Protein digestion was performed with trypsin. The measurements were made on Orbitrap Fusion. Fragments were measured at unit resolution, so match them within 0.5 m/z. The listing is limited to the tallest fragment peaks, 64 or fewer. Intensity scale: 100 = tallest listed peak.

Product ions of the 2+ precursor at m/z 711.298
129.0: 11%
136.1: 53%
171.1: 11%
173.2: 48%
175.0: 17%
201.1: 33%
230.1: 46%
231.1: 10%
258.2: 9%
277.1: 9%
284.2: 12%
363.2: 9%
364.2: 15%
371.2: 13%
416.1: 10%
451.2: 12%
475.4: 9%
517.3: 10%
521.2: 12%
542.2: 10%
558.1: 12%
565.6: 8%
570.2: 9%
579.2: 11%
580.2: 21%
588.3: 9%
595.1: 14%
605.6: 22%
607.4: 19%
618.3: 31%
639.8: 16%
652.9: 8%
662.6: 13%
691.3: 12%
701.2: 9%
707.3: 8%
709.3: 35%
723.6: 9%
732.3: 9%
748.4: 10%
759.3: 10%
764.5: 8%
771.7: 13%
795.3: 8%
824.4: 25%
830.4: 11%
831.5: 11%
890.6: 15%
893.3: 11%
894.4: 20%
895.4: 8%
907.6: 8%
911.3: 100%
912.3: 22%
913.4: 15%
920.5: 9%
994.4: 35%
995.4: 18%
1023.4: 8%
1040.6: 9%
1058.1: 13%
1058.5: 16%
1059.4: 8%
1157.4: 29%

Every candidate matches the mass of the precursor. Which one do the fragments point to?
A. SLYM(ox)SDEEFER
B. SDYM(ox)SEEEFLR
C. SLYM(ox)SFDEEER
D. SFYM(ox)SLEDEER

SLYM(ox)SDEEFER, listed as A.

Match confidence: very high, 99%
Matched peaks: 175.0: y1, 451.2: y3, 580.2: y4, 709.3: y5, 824.4: y6, 911.3: y7, 1058.5: y8, 201.1: b2, 364.2: b3, 691.3: y5-H2O, 893.3: y7-H2O, 173.2: a2, 570.2: a5, 136.1: immonium Y, 912.3: y7 isotope, 1059.4: y8 isotope